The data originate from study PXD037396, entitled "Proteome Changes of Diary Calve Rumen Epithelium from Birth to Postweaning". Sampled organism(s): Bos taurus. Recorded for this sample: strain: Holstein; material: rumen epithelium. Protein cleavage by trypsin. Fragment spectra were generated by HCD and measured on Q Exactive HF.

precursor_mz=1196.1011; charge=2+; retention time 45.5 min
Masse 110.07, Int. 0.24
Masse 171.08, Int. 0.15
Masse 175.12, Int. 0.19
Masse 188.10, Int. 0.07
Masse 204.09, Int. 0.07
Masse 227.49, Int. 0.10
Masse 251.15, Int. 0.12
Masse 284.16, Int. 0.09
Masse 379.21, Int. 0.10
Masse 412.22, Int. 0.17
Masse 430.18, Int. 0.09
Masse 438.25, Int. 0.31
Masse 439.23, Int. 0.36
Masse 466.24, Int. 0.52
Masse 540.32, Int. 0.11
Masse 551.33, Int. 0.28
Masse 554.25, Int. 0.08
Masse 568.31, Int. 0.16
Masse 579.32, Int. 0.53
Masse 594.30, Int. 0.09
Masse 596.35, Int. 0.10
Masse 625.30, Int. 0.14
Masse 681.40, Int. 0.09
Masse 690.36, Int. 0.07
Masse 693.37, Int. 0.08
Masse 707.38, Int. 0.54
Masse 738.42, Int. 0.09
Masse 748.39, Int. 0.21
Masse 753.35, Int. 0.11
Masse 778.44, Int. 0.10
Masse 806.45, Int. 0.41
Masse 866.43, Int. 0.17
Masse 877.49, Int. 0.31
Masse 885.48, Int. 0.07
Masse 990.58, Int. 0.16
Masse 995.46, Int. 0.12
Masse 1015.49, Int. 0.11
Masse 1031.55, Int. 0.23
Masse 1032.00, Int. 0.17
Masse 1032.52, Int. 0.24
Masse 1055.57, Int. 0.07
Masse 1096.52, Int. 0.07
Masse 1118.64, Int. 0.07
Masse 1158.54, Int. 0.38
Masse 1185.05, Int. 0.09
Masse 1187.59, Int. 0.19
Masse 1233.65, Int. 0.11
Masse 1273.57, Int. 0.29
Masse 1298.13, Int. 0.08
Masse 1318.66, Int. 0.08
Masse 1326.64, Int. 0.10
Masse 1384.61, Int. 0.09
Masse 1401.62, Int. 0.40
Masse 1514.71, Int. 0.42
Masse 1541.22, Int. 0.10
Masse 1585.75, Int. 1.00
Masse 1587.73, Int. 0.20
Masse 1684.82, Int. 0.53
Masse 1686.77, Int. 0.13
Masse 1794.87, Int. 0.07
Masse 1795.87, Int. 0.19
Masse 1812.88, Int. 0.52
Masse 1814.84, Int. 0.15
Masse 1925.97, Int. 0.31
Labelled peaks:
imm H	110.07
y1	175.12
int HL	251.15
int QHL	379.21
a4	438.25
y3	439.23
b4	466.24
a5	551.33
y4	554.25
b5	579.32
y5	625.30
b6-17	690.36
b6	707.38
y6	753.35
b7	806.45
y7	866.43
b8	877.49
b9	990.58
b10	1118.64
y9	1158.54
precursor-17^2	1187.59
b11	1233.65
y10	1273.57
y11	1401.62
y12	1514.71
y13	1585.75
y14	1684.82
y15-18	1794.87
y15	1812.88
y16	1925.97
Proposed peptides:
- LSQHLQVALQDYELQADTYR 99%
Formula: C105H163N29O35 | Monoisotopic mass: 2390.1866 Da | Intensity explained: 69% | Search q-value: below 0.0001 | Organism: Bos taurus | Observed mass: 2390.188 Da | Order not shown by the fragments: L1-H4, Y12-E13, T18-Y19